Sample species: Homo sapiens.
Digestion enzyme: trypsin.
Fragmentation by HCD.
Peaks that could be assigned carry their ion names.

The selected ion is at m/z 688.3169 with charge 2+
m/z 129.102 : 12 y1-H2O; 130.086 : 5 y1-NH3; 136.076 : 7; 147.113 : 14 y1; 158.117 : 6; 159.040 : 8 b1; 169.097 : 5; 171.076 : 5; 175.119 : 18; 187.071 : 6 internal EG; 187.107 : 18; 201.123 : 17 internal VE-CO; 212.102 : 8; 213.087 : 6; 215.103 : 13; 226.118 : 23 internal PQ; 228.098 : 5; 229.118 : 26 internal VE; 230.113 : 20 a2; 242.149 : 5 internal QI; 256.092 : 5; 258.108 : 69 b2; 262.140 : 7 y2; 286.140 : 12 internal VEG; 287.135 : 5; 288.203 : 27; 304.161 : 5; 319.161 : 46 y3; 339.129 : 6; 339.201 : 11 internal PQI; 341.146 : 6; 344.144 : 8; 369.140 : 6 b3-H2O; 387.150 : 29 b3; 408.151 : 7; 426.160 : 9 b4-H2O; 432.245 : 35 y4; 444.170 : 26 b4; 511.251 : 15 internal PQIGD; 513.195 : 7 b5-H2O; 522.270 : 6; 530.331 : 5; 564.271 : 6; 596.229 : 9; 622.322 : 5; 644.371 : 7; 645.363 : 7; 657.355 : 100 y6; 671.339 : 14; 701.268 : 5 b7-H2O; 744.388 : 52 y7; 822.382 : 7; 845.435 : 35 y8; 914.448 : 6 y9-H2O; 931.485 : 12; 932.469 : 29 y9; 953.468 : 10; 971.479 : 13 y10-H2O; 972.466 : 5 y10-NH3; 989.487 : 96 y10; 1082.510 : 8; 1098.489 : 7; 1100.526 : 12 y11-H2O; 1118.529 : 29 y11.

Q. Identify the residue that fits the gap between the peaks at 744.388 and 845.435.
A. A residue mass of 101.048, that of threonine (T), matches the observed gap of 101.047.

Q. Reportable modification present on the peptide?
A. Yes. On the peptide: carbamylation on the N-terminus.

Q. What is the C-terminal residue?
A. K, that is, lysine.

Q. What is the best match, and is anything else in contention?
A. {"(carb)-DVEGSTSPQIGDK": "very strong, 99%"}

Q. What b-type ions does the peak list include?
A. b1, b2, b3 and b4.

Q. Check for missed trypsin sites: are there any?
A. No.

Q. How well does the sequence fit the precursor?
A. Taking 688.3204 as the calculated m/z, the error equals -5.1 ppm.